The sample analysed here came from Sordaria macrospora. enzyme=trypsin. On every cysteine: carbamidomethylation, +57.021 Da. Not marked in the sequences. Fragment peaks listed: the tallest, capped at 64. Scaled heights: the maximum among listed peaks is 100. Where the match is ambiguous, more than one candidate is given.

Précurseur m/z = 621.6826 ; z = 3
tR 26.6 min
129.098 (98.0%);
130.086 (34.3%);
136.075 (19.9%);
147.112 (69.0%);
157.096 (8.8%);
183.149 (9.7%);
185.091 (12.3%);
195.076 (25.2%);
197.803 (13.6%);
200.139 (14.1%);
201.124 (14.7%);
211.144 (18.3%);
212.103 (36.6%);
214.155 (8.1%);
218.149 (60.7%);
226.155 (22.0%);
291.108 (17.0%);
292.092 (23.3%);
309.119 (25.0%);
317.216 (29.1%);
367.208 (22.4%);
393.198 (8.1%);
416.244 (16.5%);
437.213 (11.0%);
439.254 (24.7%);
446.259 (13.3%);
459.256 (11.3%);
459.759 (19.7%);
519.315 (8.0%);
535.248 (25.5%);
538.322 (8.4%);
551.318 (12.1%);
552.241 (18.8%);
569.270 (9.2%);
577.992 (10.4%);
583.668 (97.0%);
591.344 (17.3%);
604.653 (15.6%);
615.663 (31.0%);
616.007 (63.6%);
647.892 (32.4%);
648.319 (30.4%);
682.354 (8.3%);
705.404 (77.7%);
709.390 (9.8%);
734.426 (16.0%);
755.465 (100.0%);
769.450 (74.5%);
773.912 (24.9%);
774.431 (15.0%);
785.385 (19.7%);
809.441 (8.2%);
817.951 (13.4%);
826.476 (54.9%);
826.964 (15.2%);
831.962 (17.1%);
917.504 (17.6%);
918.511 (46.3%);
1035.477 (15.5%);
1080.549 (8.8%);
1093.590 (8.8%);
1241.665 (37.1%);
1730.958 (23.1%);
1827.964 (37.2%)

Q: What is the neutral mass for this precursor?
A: Taking the proton mass 1.00728 off the m/z and then multiplying by 3 gives 1862.026 Da.

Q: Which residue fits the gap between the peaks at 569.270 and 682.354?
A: A difference of 113.084 is observed; it matches leucine or isoleucine (L/I), residue mass 113.084.

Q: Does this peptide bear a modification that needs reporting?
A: No, none.

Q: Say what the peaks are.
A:
ion	m/z
y1 +K	147.112
y2 +A	218.149
y3 +V	317.216
y4 +E	446.259
y7 +PLV	755.465
y10(2+) +GPK	519.315
y12(2+) +GS	591.344
y13(2+) +L	647.892
y14(2+) +D	705.404
y15(2+) +K	769.450
y16(2+) +N	826.476
y16(3+)	551.318
y17(3+) +P	583.668
b2 +NP	212.103
b5 +NKD	569.270
b6 +L	682.354
b14(2+)	709.390
b15(2+) +E	773.912
y1-NH3	130.086
y2-H2O	200.139
y2-NH3	201.124
y16-NH3(2+)	817.951
y17-H2O	1730.958
b2-NH3	195.076
b3-NH3	309.119
b4-NH3	437.213
b5-NH3	552.241
p-NH3(3+)	616.007
PL-CO internal	183.149
PL internal	211.144
PK internal	226.155
PLVE internal	439.254
PLVEV internal	538.322

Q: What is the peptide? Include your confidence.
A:
  NPNKDLGSGPKPLVEVAK (confidence 0.99)